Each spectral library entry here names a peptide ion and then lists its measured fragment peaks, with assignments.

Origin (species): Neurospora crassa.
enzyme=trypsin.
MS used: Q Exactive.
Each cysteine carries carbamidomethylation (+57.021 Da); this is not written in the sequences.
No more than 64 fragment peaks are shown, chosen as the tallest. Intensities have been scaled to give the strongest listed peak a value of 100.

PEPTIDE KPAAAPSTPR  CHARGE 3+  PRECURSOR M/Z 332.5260
102.055	6	?
103.055	9	?
110.072	34	?
112.087	15	imm. R-NH3
115.087	16	int AA-CO
116.071	11	?
120.081	100	?
129.102	72	?
130.086	8	?
136.062	31	?
136.076	6	?
139.087	6	?
140.082	11	?
141.102	26	int PA-CO
143.081	7	int AA
147.113	13	?
152.056	32	?
155.118	6	?
157.097	11	?
158.092	12	y1-NH3
169.097	51	int PA
175.119	67	y1
183.113	8	?
197.129	11	?
212.139	8	?
226.155	40	b2
240.134	74	int PAA
244.165	23	?
254.162	12	y2-H2O
255.145	46	y2-NH3
261.145	6	?
262.154	8	?
272.171	73	y2
279.154	21	y5++
279.182	21	b3-H2O
283.177	15	?
297.192	42	b3
311.171	47	int PAAA
323.206	8	?
329.194	15	?
350.217	9	b4-H2O
351.203	9	b4-NH3
368.229	75	b4
373.219	24	y3
383.202	9	?
394.244	8	?
400.230	7	?
411.272	18	a5
412.228	6	?
416.226	13	?
421.255	7	b5-H2O
422.239	7	b5-NH3
424.230	35	?
439.266	98	b5
442.241	14	y4-H2O
460.251	99	y4
470.235	25	?
477.253	6	?
521.283	9	?
539.293	32	y5-H2O
557.304	33	y5
605.336	8	b7-H2O
681.368	9	y7-H2O
752.407	9	y8-H2O
Match confidence: very high

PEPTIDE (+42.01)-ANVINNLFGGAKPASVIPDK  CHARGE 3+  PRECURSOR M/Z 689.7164
102.055	5	?
104.053	5	?
110.072	8	?
114.055	57	b1
120.081	36	imm. F
129.102	34	y1-H2O
130.086	13	y1-NH3
136.076	21	?
141.102	9	int PA-CO
146.063	5	?
147.113	28	y1
158.092	5	?
159.092	15	?
169.097	8	int PA
174.058	6	?
175.119	10	?
183.113	6	?
184.073	16	?
185.092	6	int PD-CO
185.165	8	int VI-CO
186.087	5	int GGA
186.124	21	int NV-CO
200.139	25	int AK
212.066	5	?
213.087	13	int PD
213.159	5	int VI
214.119	6	int NV
228.098	97	b2
228.132	19	y4-NH3++
229.093	25	int NN
233.165	5	?
262.140	19	y2
282.145	15	?
282.181	5	?
284.139	13	?
288.101	5	?
299.171	42	a3
325.151	6	?
327.166	38	b3
333.182	5	?
337.187	6	?
341.182	9	y3-H2O
342.177	35	int INN
355.197	13	int PASV
359.192	100	y3
383.208	8	?
395.228	10	?
406.204	7	?
455.260	5	int INNL
468.281	9	int PASVI
472.280	8	y4
482.277	7	?
592.268	12	?
596.379	10	?
643.860	5	y13++
668.372	5	?
781.464	11	?
815.438	5	?
826.467	16	y8
922.422	8	?
928.527	11	?
1139.641	12	y12
1269.703	5	?
1286.709	9	y13
Match confidence: very high

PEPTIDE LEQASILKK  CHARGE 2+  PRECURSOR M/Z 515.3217
101.071	17	imm. Q
102.055	9	imm. E
110.072	37	?
112.087	4	?
115.087	4	?
116.071	5	?
120.081	24	?
129.066	4	?
129.102	100	y1-H2O
130.086	14	y1-NH3
136.076	11	?
141.102	4	?
143.118	5	?
147.113	21	y1
157.133	4	?
158.092	7	?
169.134	5	?
171.113	6	?
175.119	32	?
183.113	8	?
183.149	5	?
185.165	5	?
187.144	4	?
191.118	14	?
195.088	7	?
197.129	7	?
200.139	26	?
207.112	6	?
215.139	34	a2
223.155	5	?
228.134	12	?
228.170	8	?
242.187	8	?
243.133	13	b2
251.150	4	?
254.150	5	?
255.145	7	?
256.166	9	?
275.207	8	y2
327.239	5	?
365.189	6	?
369.199	17	?
382.207	6	?
383.191	6	?
385.248	6	y7-H2O++
385.742	8	y7-NH3++
388.293	9	y3
444.284	8	?
480.254	6	?
481.742	6	?
510.253	5	?
548.281	4	?
555.312	4	?
583.298	7	?
588.407	7	y5
609.305	6	?
634.329	7	?
659.442	10	y6
712.336	12	?
748.372	11	?
770.480	10	y7-NH3
787.515	10	y7
825.416	11	?
916.540	5	y8
Match confidence: very high